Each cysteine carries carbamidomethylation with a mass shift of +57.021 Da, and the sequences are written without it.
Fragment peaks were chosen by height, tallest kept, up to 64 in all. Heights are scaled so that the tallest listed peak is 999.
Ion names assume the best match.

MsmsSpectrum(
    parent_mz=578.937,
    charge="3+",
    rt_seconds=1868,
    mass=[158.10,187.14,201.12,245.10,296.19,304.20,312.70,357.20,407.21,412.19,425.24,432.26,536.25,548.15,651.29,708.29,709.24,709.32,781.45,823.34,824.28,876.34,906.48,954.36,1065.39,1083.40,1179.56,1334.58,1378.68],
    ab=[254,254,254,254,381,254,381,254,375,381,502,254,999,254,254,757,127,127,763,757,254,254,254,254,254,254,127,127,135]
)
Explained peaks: 536.25 y4+, 781.45 b7+, 708.29 y6+, 823.34 y7+, 425.24 int. PVVE, 407.21 y3+, 954.36 y8+, 1065.39 y9-H2O+, 1083.40 y9+
Best hit: VEKPVVEMDGDEMTR [fairly high]
Mods: none | Elemental formula: C71H119N19O27S2 | Calculated monoisotopic mass: 1733.7964 Da | Share of listed intensity explained: 50% | Cleavages seen: 6 of 14

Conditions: Digestion protease: trypsin.